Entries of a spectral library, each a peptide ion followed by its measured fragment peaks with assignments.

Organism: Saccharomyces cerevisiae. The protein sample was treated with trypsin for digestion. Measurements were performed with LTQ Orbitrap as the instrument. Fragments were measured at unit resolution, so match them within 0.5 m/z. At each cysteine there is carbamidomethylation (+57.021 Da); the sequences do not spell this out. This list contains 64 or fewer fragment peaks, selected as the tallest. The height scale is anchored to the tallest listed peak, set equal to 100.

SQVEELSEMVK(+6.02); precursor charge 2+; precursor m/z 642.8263
216.1[21] (b2)
246.3[3]
315.2[14] (b3)
365.8[5]
377.3[9]
426.3[3] (b4-18)
427.4[3]
444.3[6] (b4)
498.5[3]
506.4[20]
535.5[4]
540.5[4]
543.2[3]
549.7[4]
552.4[3]
555.3[4] (b5-18)
570.5[7]
573.3[10] (b5)
593.4[36]
598.8[7]
599.4[4]
611.6[3]
616.5[5]
621.2[6]
622.4[3]
624.4[25]
625.4[32]
626.2[3]
630.1[5]
631.0[10]
633.3[21]
634.3[8]
674.5[8]
692.5[13]
711.8[3]
712.6[22] (y6)
716.1[3]
730.4[6]
740.6[4]
751.6[4]
760.6[3]
761.4[4]
778.7[3]
779.5[10]
824.9[3]
840.7[5]
841.6[29] (y7)
845.5[3]
849.7[4]
890.6[5]
908.5[6]
914.7[6]
968.6[3]
970.0[28]
970.6[58] (y8)
985.8[3]
1021.5[4]
1039.6[9]
1051.7[3]
1069.5[100] (y9)
1120.4[8]
1121.6[3]
1137.9[11]
1138.5[39]
Estimated confidence: 99%

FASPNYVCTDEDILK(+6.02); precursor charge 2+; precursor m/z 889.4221
462.2[3]
623.5[6]
645.4[4]
662.2[7] (b6-18)
663.2[7]
671.4[4]
680.4[5]
705.6[4]
728.2[5]
736.9[78] (y12^2)
737.5[57]
738.6[5]
743.5[3]
744.4[3]
761.4[11] (b7-18)
762.5[11]
763.5[4]
771.6[39]
773.3[7]
775.7[4]
779.2[12] (b7)
780.5[100] (y13^2)
781.5[6]
783.9[5]
787.1[9]
813.5[4]
814.3[3]
815.1[4]
815.9[4] (y14^2)
816.7[4]
839.3[8] (y7)
845.8[3]
846.5[4]
854.5[5]
858.3[6]
860.4[4]
871.6[19]
872.5[25]
873.6[3]
877.3[10]
878.5[4]
880.3[14] (precursor-18^2)
881.1[11]
952.2[4]
982.4[4] (y8-17)
999.4[43] (y8)
1000.6[17]
1062.7[5]
1063.5[3]
1098.4[42] (y9)
1099.6[9] (y9 isotope)
1108.4[5]
1156.5[4]
1196.6[3]
1261.5[11] (y10)
1262.4[9] (y10 isotope)
1322.4[3]
1323.4[3]
1375.5[5] (y11)
1400.3[3]
1472.7[10] (y12)
1473.8[5] (y12 isotope)
1519.5[4]
1632.6[4]
Estimated confidence: 99%

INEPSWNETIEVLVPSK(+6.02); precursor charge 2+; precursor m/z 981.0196
331.3[51]
357.2[5] (b3)
389.4[5]
430.5[14]
549.6[9] (y5)
578.4[6]
748.5[13]
749.5[5]
762.6[5]
777.6[9] (y7)
802.5[11]
803.2[52] (y14^2)
867.5[16] (y15^2)
899.8[6]
919.4[7]
940.7[7]
950.3[9]
959.0[40]
959.8[51]
962.7[11]
963.6[20]
972.1[21] (precursor-18^2)
1120.8[7] (y10)
1125.4[7]
1126.3[5]
1163.6[6]
1166.8[5]
1167.6[10] (b10-17)
1169.5[6]
1182.7[5]
1184.7[6] (b10)
1195.7[9]
1196.8[7]
1212.7[11]
1213.7[7]
1234.7[18] (y11)
1235.8[6] (y11 isotope)
1274.7[7]
1285.6[5] (a11)
1286.6[5]
1313.5[5] (b11)
1384.1[5]
1385.7[8]
1387.8[5]
1394.9[6]
1395.7[5]
1412.7[10] (b12)
1420.7[6] (y12)
1514.6[5]
1531.8[22]
1532.7[6]
1554.7[7]
1555.9[5]
1571.9[8]
1597.0[6]
1604.2[8]
1604.8[40] (y14)
1605.9[21] (y14 isotope)
1612.8[15]
1613.8[25]
1614.8[10]
1629.5[7]
1630.7[100]
1631.9[30]
Estimated confidence: 99%

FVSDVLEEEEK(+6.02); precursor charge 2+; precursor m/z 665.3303
219.2[9] (a2)
247.1[11] (b2)
276.2[3]
387.3[4]
399.2[2]
402.4[4]
404.2[4]
405.3[2]
449.1[4] (b4)
450.3[2]
455.2[4]
520.2[6]
530.2[6] (b5-18)
531.3[4]
533.3[4]
534.3[11]
535.4[2]
548.3[15] (b5)
549.2[5] (b5 isotope)
550.3[3]
568.3[3]
594.8[10]
595.5[3]
620.9[3]
622.3[3]
628.4[2]
629.3[2]
634.2[2]
635.2[2]
638.7[3]
642.8[3]
644.3[14]
645.4[21]
646.4[5]
647.6[20]
648.6[18]
649.6[5]
653.3[4]
656.7[100] (precursor-18^2)
657.4[4]
713.6[5]
719.5[3]
729.3[3]
746.5[10]
764.4[2] (y6-18)
781.8[5]
782.5[35] (y6)
783.4[11] (y6 isotope)
790.5[6] (b7)
796.4[6]
859.6[3]
881.6[8] (y7)
882.7[5] (y7 isotope)
905.6[6]
912.3[5]
925.0[4]
974.5[2]
996.6[4] (y8)
1075.6[2]
1083.4[87] (y9)
1084.6[29] (y9 isotope)
1089.8[4]
1183.7[4]
1184.6[4]
Estimated confidence: 98%